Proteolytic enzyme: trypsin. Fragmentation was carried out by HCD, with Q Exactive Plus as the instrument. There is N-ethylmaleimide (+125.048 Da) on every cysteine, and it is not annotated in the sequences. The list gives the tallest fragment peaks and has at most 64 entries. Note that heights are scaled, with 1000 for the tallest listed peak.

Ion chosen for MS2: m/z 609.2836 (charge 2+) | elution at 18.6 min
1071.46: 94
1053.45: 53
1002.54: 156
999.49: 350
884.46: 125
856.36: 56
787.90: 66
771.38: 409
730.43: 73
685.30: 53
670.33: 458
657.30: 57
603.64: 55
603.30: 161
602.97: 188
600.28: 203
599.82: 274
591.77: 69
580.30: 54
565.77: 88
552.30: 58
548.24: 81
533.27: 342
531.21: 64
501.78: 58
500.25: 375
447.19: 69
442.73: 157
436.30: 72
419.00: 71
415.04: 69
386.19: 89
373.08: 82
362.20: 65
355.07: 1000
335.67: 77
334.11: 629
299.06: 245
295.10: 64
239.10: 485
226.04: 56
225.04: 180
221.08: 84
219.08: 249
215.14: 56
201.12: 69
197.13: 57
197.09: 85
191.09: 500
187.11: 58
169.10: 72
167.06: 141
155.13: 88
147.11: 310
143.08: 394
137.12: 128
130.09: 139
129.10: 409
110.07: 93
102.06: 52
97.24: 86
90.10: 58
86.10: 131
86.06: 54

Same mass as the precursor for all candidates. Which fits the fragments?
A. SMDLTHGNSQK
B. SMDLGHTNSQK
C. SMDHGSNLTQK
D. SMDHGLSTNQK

A. Counting the matched b and y ions gives 19 for A, 14 for B, 9 for C and 9 for D.

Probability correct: 0.99
Annotated peaks: 147.11 y1; 362.20 y3; 533.27 y5; 670.33 y6; 335.67 y6^2; 771.38 y7; 386.19 y7^2; 884.46 y8; 442.73 y8^2; 999.49 y9; 500.25 y9^2; 565.77 y10^2; 219.08 b2; 334.11 b3; 447.19 b4; 548.24 b5; 685.30 b6; 856.36 b8; 1071.46 b10; 129.10 y1-18; 130.09 y1-17; 1053.45 b10-18; 191.09 a2; 657.30 a6; 600.28 parent-18^2; 197.13 internal LT-18; 215.14 internal LT; 86.10 Imm-L/I; 110.07 Imm-H